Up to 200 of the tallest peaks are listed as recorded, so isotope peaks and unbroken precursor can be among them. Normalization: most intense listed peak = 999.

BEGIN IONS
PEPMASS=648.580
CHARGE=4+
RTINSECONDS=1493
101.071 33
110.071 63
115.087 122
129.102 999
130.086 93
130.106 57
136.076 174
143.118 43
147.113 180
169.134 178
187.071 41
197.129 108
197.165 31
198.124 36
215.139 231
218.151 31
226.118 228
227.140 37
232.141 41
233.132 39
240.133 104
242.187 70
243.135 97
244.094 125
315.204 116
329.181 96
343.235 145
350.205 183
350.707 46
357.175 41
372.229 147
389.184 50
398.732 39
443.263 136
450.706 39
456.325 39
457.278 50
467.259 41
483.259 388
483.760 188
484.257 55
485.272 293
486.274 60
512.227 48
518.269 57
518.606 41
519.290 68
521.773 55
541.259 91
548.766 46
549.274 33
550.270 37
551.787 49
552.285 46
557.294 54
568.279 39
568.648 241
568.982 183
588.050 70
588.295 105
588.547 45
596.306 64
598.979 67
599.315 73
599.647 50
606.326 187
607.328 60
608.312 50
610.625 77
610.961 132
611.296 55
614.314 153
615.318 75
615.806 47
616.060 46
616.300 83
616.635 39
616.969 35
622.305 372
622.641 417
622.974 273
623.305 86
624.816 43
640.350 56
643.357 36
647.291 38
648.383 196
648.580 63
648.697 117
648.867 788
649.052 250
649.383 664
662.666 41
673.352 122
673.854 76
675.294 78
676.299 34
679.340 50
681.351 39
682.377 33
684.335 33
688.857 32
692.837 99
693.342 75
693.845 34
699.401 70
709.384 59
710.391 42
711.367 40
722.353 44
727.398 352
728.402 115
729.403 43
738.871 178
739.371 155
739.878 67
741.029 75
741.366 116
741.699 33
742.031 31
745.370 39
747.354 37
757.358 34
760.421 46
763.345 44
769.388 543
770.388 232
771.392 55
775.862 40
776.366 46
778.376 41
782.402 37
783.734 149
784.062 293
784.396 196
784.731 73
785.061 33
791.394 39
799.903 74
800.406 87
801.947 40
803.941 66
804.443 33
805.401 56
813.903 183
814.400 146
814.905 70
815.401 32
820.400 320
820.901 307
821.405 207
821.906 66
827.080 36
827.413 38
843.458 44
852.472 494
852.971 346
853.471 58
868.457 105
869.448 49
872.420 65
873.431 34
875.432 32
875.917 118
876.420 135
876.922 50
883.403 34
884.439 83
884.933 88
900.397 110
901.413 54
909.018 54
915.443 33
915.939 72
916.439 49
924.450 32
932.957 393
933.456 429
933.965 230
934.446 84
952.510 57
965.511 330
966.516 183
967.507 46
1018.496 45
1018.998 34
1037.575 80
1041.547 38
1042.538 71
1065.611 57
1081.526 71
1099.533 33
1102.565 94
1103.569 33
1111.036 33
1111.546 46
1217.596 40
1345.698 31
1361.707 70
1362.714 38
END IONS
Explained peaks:
101.07  imm. Q
110.07  imm. H
129.10  y1-H2O
130.09  y1-NH3
130.11  y1-H2O M+1
136.08  imm. Y
147.11  y1
169.13  internal PV-CO
187.07  internal GE
197.13  internal PV
198.12  internal PQ-CO
215.14  a2
218.15  y2
226.12  internal PQ
243.14  b2
244.09  internal GEG
315.20  y3
343.24  a3
357.18  internal GEGL
372.23  y4
389.18  internal PQY
443.26  y5
483.26  y9^2
483.76  y9^2 M+1
484.26  y9^2 M+2
512.23  internal MKDH
551.79  y10^2
552.29  y10^2 M+1
557.29  b5
588.05  y21^4
596.31  b6-H2O
606.33  y6
607.33  y6 M+1
608.31  b16^3
614.31  b6
615.32  b6 M+1
622.31  y16^3
622.64  y16^3 M+1
622.97  y16^3 M+2
623.31  y16^3 M+3
648.58  p^4
662.67  b17^3
673.35  y12^2
673.85  y12^2 M+1
679.34  b12-NH3^2
699.40  a7
709.38  b7-H2O
710.39  b7-H2O M+1
727.40  b7
728.40  b7 M+1
729.40  b7 M+2
738.87  y13^2
739.37  y13^2 M+1
739.88  y13^2 M+2
741.03  y20^3
741.37  y20^3 M+1
741.70  y20^3 M+2
742.03  y20^3 M+3
745.37  b13^2
763.35  internal PQYMKD
769.39  y7
770.39  y7 M+1
771.39  y7 M+2
783.73  y21^3
784.06  y21^3 M+1
784.40  y21^3 M+2
784.73  y21^3 M+3
813.90  b14^2
814.40  b14^2 M+1
814.91  b14^2 M+2
815.40  b14^2 M+3
820.40  y14^2
820.90  y14^2 M+1
821.41  y14^2 M+2
821.91  y14^2 M+3
868.46  y8
875.43  y15-H2O^2
875.92  y15-NH3^2
876.42  y15-NH3^2 M+1
876.92  y15-NH3^2 M+2
884.44  y15^2
884.93  y15^2 M+1
924.45  y16-NH3^2
932.96  y16^2
933.46  y16^2 M+1
933.97  y16^2 M+2
952.51  b9
965.51  y9
966.52  y9 M+1
1102.57  y10
1103.57  y10 M+1
1111.04  y20^2
1111.55  y20^2 M+1
1217.60  y11
1345.70  y12
Top candidate: LEKGEGLPQYMKDHPVYYAGPAK (99%)
Modified residues: none | Calculated mass: 2590.2890 Da | Share of listed intensity explained: 60% | Backbone bonds with an ion: 20 of 22 | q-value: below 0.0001 | Source protein: Fumarate hydratase class I (Amuc_2144, B2UPS4) | Protein positions: 403-425 | Order taken from the database: L1-E2, G4-E5

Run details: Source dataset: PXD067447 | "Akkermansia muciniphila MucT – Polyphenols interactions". The biological source of the sample is Akkermansia muciniphila ATCC BAA-835. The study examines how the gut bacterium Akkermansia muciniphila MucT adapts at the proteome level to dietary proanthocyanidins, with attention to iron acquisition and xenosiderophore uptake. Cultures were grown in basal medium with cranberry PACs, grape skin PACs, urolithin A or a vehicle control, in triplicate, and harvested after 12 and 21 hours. Sample details: strain: MucT (ATCC BAA-835); material: cells; medium: basal medium; treatment: vehicle control; time: 21 h. The enzyme used for digestion was trypsin. Instrument and fragmentation method: Orbitrap Exploris 480, HCD.